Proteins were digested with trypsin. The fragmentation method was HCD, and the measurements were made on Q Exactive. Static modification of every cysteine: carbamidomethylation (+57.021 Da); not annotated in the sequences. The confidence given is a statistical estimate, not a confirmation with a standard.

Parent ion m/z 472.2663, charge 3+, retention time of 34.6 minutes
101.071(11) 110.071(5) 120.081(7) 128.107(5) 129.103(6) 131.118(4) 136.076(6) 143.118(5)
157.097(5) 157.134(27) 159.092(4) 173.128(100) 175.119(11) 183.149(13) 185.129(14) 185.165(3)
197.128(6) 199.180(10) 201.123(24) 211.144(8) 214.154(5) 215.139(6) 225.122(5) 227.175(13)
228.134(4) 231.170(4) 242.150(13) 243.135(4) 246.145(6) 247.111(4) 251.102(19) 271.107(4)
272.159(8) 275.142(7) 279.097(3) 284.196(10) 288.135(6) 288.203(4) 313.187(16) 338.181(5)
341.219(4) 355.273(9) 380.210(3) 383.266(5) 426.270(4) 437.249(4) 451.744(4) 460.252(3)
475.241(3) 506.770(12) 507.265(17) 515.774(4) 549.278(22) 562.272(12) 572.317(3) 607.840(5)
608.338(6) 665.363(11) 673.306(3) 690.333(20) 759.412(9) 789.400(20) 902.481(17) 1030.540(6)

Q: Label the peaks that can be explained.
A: {"y1": 175.119, "y2": 338.181, "y3": 475.241, "y4": 562.272, "y5": 690.333, "y6": 789.400, "y7": 902.481, "y7 2+": 451.744, "y8": 1030.540, "y8 2+": 515.774, "y9 2+": 572.317, "y10 2+": 607.840, "b2": 201.123, "b3": 272.159, "y5-NH3": 673.306, "y8-H2O 2+": 506.770, "y8-NH3 2+": 507.265, "a2": 173.128, "int IA-CO": 157.134, "int IA": 185.129, "int LQ-CO": 214.154, "int VQ": 228.134, "int LQ": 242.150, "int ALQ": 313.187, "int QLV": 341.219, "int IALQ": 426.270, "imm Q": 101.071, "imm H": 110.071, "imm Y": 136.076, "y10 2+ 13C": 608.338}

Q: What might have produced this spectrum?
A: SIALQLVQSHYR
Probability: 99%

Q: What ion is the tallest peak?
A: m/z 173.128 is assigned as a2, that is, the first 2 residues (SI), charge 1+, minus CO.

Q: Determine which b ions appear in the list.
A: b2 and b3.